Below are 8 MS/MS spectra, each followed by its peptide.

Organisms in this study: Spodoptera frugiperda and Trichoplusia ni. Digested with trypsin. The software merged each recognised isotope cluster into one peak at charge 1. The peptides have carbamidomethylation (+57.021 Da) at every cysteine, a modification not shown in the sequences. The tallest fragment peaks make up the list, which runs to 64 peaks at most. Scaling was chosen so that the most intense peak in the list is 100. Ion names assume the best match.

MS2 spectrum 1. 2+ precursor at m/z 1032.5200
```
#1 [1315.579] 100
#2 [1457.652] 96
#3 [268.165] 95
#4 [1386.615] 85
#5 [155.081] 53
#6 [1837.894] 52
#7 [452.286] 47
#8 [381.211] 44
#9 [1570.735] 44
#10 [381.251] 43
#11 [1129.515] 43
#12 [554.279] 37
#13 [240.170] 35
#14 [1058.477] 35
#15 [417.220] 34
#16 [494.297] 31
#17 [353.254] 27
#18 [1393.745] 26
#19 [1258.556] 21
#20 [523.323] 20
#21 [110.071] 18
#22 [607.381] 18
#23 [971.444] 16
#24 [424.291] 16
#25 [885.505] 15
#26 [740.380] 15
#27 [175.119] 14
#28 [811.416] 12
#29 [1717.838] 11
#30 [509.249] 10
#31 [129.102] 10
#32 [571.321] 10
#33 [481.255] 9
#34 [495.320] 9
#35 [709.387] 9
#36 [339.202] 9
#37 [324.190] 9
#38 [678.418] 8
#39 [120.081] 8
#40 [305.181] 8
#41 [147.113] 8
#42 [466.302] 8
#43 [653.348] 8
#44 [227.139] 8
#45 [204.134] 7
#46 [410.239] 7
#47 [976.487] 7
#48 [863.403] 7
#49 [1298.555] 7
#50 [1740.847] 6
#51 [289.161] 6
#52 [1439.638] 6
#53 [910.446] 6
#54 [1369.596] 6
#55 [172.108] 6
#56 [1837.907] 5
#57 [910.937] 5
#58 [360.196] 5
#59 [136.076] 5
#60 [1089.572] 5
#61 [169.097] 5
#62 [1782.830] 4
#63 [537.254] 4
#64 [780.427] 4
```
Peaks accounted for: y_1 +R 175.119 | y_2 +N 289.161 | y_3 +A 360.196 | y_4 +G 417.220 | y_5 +H 554.279 | y_6 +V 653.348 | y_7 +S 740.380 | y_8 +A 811.416 | y_9 +C 971.444 | y_10 +S 1058.477 | y_11 +A 1129.515 | y_12 +E 1258.556 | y_13 +G 1315.579 | y_14 +A 1386.615 | y_15 +A 1457.652 | y_16 +L 1570.735 | y_18 +GL 1740.847 | y_19 +P 1837.894 | b_2 +(+27.99)-VV 227.139 | b_3 +P 324.190 | b_4 +G 381.211 | b_5 +L 494.297 | b_6 +L 607.381 | b_7 +A 678.418 | y_5-NH3 537.254 | y_13-NH3 1298.555 | y_14-NH3 1369.596 | y_15-H2O 1439.638 | y_19-H2O^2 910.446 | y_19-NH3^2 910.937 | a_5 466.302 | internal PG 155.081 | internal PGL 268.165 | internal PGLL 381.251 | internal PGLLA 452.286 | internal PGLLAA 523.323 | imm. H 110.071
ID: (+27.99)-VVPGLLAAGEASCASVHGANR (probable)
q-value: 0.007

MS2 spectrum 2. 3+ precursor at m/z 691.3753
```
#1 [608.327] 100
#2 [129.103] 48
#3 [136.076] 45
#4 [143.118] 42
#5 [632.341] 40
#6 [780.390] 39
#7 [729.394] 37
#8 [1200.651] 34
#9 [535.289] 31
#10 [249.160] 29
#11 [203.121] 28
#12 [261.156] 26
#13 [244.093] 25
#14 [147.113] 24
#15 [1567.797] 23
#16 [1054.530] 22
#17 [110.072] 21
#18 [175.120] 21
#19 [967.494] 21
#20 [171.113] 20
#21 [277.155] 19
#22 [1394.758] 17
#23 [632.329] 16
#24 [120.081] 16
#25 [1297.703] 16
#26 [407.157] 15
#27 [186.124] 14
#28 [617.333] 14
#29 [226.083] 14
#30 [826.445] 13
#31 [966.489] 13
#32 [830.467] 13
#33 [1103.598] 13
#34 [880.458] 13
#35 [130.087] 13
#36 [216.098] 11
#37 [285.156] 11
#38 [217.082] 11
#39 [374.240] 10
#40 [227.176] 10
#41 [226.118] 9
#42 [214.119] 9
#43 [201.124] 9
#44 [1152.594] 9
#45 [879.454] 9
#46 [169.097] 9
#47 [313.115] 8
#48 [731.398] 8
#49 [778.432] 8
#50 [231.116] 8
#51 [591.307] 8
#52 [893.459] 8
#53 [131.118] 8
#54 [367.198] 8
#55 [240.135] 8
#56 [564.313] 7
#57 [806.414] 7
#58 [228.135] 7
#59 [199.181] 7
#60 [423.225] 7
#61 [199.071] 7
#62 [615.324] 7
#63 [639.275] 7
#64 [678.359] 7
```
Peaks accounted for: y_1 +R 175.120 | y_6 608.327 | y_8 +AV 778.432 | y_9 +D 893.459 | y_11 +PL 1103.598 | y_12 +P 1200.651 | y_13 +P 1297.703 | y_14 +P 1394.758 | b_3 +AAP 240.135 | internal PGA 226.118 | internal PPAT 367.198 | internal PPLD 423.225 | internal PPATPA 535.289 | internal PPPPLD 617.333 | imm. H 110.072
ID: AAPPATPAPPPPLDAVPGAHAR selected as M+1 (probable)
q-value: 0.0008

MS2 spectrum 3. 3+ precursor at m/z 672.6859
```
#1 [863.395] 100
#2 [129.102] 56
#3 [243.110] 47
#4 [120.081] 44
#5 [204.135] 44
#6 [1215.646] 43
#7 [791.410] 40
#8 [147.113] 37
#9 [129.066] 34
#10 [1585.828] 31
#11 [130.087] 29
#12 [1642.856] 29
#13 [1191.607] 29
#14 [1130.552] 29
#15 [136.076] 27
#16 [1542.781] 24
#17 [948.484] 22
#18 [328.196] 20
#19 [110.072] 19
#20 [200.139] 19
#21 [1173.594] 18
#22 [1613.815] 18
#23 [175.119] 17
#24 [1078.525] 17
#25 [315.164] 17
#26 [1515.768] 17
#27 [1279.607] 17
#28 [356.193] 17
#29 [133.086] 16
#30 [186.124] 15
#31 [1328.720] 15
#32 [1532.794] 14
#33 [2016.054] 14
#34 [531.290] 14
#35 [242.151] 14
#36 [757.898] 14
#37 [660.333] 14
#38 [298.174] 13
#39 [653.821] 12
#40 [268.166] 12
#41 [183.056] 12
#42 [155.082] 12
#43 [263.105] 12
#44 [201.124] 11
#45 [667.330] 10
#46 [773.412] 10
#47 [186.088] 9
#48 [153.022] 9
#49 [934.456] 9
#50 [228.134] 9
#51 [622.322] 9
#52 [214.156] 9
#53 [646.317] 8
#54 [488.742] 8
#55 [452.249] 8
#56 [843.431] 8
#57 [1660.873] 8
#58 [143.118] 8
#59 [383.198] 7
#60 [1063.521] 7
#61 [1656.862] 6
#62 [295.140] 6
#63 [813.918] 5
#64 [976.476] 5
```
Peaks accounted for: y_1 +K 147.113 | y_2 +G 204.135 | y_6 531.290 | y_7 +E 660.333 | y_8 +I 773.412 | y_13^2 653.821 | y_15 +LL 1532.794 | y_16 +Q 1660.873 | b_2 +GA 129.066 | b_3 +N 243.110 | b_4 +I 356.193 | b_8 863.395 | b_9 +L 976.476 | b_11 +PG 1130.552 | b_15 1542.781 | b_16 +A 1613.815 | y_1-H2O 129.102 | y_1-NH3 130.087 | y_2-H2O 186.124 | y_3-NH3 315.164 | y_15-NH3 1515.768 | y_15-H2O^2 757.898 | y_16-H2O 1642.856 | a_4 328.196 | a_9 948.484 | a_16 1585.828 | precursor 2016.054 | internal PG 155.082 | internal AN 186.088 | internal NI-CO 200.139 | internal IQ-CO 214.156 | internal NI 228.134 | internal IQ 242.151 | internal LPG 268.166
ID: GANIQLLDLPGIIEGAAQGK + a calcium ion in place of two protons (+37.947 Da) (site open) (probable)

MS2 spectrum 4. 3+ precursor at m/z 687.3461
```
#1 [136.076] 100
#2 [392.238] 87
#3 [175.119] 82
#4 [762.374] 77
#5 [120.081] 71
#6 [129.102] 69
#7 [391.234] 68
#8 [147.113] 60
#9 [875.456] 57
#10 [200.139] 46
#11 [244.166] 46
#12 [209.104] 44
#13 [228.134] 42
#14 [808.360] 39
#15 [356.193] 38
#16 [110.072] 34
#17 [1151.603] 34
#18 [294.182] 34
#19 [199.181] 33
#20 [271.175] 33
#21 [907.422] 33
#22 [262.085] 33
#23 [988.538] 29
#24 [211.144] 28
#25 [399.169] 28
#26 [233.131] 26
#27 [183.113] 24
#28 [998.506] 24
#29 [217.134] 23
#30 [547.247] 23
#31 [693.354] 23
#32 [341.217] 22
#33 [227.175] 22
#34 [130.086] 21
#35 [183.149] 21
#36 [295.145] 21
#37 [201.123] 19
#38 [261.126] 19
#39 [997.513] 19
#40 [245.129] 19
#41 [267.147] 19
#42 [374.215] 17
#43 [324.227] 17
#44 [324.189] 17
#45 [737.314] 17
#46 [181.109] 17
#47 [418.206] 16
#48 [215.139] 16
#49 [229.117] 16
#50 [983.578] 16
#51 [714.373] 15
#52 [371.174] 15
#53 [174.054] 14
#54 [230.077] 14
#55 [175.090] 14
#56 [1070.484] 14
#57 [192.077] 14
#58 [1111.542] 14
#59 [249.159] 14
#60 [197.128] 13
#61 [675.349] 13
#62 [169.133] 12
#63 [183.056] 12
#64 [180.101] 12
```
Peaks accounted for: y_1 +R 175.119 | y_4 +EGG 418.206 | y_5 +E 547.247 | y_6 +K 675.349 | y_7 +S 762.374 | y_8 +L 875.456 | y_9 +I 988.538 | y_10 +Y 1151.603 | b_2 +AH 209.104 | b_7 737.314 | b_8 +A 808.360 | b_9 +V 907.422 | b_10 +Y 1070.484 | a_2 181.109 | imm. H 110.072 | imm. Y 136.076
ID: AHDNVEAAVYILSKEEGGR selected as M+2 (confident)
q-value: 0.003

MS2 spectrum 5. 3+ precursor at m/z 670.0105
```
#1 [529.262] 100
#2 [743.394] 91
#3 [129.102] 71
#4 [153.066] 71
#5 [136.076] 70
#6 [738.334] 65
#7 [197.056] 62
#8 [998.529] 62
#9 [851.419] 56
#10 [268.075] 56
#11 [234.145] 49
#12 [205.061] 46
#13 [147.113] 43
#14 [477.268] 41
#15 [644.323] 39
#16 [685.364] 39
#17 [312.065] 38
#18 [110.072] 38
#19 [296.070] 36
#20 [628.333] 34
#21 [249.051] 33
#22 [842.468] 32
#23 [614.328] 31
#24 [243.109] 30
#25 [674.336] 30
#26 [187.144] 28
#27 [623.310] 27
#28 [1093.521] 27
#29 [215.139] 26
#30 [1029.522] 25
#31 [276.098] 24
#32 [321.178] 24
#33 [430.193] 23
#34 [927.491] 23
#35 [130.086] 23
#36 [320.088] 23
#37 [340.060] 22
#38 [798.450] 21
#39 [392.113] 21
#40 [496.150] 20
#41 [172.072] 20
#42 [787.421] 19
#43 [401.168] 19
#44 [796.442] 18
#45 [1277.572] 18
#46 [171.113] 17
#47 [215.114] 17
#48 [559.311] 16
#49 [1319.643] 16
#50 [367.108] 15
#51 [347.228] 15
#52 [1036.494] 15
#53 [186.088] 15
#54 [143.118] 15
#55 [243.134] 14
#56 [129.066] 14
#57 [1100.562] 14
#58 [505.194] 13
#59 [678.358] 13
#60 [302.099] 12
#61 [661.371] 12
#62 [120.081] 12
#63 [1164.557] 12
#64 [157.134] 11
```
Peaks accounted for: y_1 +K 147.113 | y_2 +S 234.145 | y_3 +I 347.228 | y_5 +M(+15.99)E 623.310 | y_6 +D 738.334 | y_7 +I 851.419 | y_10 +GGA 1036.494 | y_11 +G 1093.521 | y_12 +A 1164.557 | b_2 +TI 215.139 | b_6 644.323 | b_7 +V 743.394 | b_8 +V 842.468 | y_1-H2O 129.102 | y_1-NH3 130.086 | y_5-CH4SO 559.311 | y_6-CH4SO 674.336 | y_7-CH4SO 787.421 | y_11-CH4SO 1029.522 | y_12-CH4SO 1100.562 | a_2 187.144 | internal GGG 172.072 | internal AGG 186.088 | internal AGGG 243.109 | internal N(+0.98)DA 302.099 | internal DM(+15.99)E 392.113 | internal N(+0.98)DAV 401.168 | internal KN(+0.98)DA 430.193 | internal IDM(+15.99)E 505.194
ID: TIKN(+0.98)DAVVAGGGAIDM(+15.99)EISK selected as M+2 (probable)

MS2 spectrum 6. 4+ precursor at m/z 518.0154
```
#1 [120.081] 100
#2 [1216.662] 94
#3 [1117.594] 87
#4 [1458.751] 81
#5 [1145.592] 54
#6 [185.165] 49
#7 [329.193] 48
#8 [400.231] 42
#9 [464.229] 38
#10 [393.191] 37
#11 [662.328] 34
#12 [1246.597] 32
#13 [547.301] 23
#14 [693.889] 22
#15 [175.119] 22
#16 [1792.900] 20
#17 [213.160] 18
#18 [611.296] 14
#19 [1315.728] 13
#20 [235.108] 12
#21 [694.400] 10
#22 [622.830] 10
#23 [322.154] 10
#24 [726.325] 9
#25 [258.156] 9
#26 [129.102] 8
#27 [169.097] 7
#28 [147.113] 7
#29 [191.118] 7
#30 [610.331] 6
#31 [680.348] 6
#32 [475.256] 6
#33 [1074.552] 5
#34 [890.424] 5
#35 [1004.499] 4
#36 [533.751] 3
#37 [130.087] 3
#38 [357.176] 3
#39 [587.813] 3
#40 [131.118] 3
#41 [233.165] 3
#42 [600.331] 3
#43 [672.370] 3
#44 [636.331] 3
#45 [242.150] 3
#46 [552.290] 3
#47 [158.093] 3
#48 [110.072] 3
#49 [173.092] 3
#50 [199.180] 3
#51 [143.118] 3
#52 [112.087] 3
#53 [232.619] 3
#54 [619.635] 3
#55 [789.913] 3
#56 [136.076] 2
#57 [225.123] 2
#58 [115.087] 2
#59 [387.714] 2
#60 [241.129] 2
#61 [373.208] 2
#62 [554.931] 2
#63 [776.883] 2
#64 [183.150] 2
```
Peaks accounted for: y_1 +R 175.119 | y_2 +M(+15.99) 322.154 | y_3 +A 393.191 | y_4 +A 464.229 | y_4^2 232.619 | y_5 +F 611.296 | y_6 +D 726.325 | b_2 +VI 213.160 | b_10 1074.552 | b_11 +A 1145.592 | b_14 +VVD 1458.751 | y_1-NH3 158.093 | y_2-CH4SO 258.156 | y_3-CH4SO 329.193 | y_4-CH4SO 400.231 | y_5-CH4SO 547.301 | y_6-CH4SO 662.328 | y_17-CH4SO 1792.900 | a_2 185.165 | a_11 1117.594 | internal PA 169.097 | internal LQ 242.150 | imm. R-NH3 112.087 | imm. F 120.081
ID: VILQDLTGVPAVVDFAAM(+15.99)R + a calcium ion in place of two protons (+37.947 Da) (site open) (probable)

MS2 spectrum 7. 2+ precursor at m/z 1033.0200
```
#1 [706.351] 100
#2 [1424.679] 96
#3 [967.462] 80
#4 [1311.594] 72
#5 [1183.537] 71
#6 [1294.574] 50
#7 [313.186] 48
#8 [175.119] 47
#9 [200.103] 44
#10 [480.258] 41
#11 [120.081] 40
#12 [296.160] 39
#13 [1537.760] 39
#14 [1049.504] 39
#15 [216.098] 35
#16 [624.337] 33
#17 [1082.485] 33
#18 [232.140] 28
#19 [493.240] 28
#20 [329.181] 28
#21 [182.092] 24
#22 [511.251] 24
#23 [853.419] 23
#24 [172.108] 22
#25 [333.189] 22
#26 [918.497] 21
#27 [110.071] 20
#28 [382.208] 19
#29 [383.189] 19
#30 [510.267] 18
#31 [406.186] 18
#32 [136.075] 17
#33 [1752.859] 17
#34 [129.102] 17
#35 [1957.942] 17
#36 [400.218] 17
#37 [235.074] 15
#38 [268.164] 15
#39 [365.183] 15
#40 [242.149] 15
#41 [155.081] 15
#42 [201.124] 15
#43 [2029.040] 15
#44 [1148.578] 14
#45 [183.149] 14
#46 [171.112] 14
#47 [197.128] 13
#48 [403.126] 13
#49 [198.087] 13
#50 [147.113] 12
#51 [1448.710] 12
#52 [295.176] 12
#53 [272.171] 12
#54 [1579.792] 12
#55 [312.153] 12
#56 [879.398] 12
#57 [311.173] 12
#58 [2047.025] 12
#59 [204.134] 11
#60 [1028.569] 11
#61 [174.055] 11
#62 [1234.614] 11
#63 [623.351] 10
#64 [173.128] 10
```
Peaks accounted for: y_1 +R 175.119 | y_2 +G 232.140 | y_3 +T 333.189 | y_4 +F 480.258 | y_6 +PE 706.351 | y_7 +F 853.419 | y_8 +N 967.462 | y_9 +N(+0.98) 1082.485 | y_10 +T 1183.537 | y_11 +Q 1311.594 | y_12 +L 1424.679 | y_13 +L 1537.760 | y_15 +SQ 1752.859 | b_2 +QA 200.103 | b_3 +L 313.186 | b_4 +S 400.218 | y_11-NH3 1294.574 | b_2-H2O 182.092 | b_3-H2O 295.176 | b_3-NH3 296.160 | b_4-H2O 382.208 | b_4-NH3 383.189 | b_5-H2O 510.267 | b_5-NH3 511.251 | b_6-H2O 623.351 | b_6-NH3 624.337 | a_2 172.108 | internal LS-CO 173.128 | internal SQ-H2O 198.087 | internal LS 201.124 | internal SQ 216.098 | internal QL 242.149 | internal LSQ-H2O 311.173 | internal LSQ 329.181 | imm. F 120.081
ID: QALSQLLQTN(+0.98)NFPEFTGR (confident)
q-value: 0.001

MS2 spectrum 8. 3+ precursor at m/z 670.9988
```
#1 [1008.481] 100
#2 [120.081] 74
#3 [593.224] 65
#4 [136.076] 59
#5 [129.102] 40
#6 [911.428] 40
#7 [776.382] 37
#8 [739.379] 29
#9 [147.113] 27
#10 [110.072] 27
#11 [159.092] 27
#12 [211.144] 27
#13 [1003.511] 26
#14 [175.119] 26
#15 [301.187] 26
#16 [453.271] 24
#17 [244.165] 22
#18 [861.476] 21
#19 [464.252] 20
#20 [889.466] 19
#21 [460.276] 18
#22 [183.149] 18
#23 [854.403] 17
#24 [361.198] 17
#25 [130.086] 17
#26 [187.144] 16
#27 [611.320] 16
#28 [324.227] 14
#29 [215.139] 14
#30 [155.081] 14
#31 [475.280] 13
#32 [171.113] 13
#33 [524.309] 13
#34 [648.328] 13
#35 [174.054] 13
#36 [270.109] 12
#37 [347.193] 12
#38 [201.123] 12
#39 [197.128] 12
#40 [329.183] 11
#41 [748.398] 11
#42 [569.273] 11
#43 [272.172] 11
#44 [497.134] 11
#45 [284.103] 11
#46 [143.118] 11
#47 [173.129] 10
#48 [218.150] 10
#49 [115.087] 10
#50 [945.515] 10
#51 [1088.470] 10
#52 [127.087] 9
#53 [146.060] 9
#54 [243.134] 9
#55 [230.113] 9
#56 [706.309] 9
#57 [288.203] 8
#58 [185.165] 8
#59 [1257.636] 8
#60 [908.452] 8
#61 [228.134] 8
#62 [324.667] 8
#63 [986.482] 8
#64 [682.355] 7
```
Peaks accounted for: y_1 +K 147.113 | y_2 +P 244.165 | y_3 +G 301.187 | y_4 +Y 464.252 | y_5 +F 611.320 | y_6 +A 682.355 | y_7 +G 739.379 | y_8 +D 854.403 | y_9 +G 911.428 | y_10 +P 1008.481 | b_3 +FGR 361.198 | b_5 +PW(+3.99) 648.328 | b_5^2 324.667 | b_6 +Q 776.382 | b_7 +L 889.466 | b_8 +N 1003.511 | y_1-H2O 129.102 | y_1-NH3 130.086 | b_8-NH3 986.482 | a_7 861.476 | internal PG-CO 127.087 | internal PG 155.081 | internal LN 228.134 | internal PGD 270.109 | imm. F 120.081 | imm. Y 136.076 | imm. W 159.092
ID: FGRPW(+3.99)QLNPGDGAFYGPK (probable)
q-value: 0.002